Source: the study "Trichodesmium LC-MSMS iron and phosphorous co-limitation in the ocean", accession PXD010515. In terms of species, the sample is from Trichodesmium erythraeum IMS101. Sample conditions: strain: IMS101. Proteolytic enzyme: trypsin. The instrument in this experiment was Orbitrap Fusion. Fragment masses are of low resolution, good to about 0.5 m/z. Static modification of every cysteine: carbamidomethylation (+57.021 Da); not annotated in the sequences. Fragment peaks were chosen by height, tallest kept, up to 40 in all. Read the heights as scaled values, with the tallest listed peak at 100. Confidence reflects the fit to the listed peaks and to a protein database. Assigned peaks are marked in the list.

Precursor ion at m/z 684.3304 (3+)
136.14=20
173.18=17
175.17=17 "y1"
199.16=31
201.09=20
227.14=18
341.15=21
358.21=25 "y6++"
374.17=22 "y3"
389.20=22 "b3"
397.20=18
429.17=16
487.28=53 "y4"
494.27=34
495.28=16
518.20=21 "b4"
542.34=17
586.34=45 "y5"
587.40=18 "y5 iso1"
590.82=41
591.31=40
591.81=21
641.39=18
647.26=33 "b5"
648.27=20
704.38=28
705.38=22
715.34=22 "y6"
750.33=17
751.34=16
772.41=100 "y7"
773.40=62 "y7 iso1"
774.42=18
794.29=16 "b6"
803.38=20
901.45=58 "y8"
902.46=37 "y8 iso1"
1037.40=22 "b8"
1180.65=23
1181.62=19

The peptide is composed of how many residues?
17 residues.

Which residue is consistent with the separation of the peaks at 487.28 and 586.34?
Difference 99.06, in line with valine (V) (residue mass 99.07).

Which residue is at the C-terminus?
The residue is arginine (R).

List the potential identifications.
M[Oxidation]IQEEFQDLEGEVLQAR, very high, 99%

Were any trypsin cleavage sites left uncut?
Count: 0.

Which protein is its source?
Transcription termination/antitermination protein NusA (nusA, Q10XM1), residues 143 to 159.